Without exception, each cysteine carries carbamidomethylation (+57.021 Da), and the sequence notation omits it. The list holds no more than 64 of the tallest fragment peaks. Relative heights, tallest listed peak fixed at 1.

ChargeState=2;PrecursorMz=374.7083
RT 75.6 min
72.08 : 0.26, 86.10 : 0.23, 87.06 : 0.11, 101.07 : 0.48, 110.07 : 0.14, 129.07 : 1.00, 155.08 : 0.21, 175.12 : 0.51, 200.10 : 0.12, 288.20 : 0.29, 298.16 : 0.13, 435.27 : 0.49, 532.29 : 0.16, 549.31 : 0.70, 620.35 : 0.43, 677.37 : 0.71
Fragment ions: 175.12 -> y1, 288.20 -> y2, 435.27 -> y3, 549.31 -> y4, 620.35 -> y5, 677.37 -> y6, 129.07 -> b2, 200.10 -> b3, 532.29 -> y4-NH3, 101.07 -> a2, 86.10 -> imm L/I, 87.06 -> imm N
Top candidate: AGANFLR [99%]
Matched intensity: 88% | Bond coverage: 6 of 6 | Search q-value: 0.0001 | Protein match: Elongation factor G 1 (fusA, Q88QN8) | Species: Pseudomonas putida | Observed mass: 747.402 Da | Order not fixed by the main ion series: none

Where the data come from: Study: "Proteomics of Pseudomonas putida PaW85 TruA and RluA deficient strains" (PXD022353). Organism of origin: Pseudomonas putida KT2440. Conditions of this sample: strain: PaW85 (KT2440 isogenic); material: whole cells; genotype: wild type; medium: M9 glucose + casamino acids; time: mid-log phase. Enzymatic digestion was performed using trypsin. The instrument used was LTQ Orbitrap XL.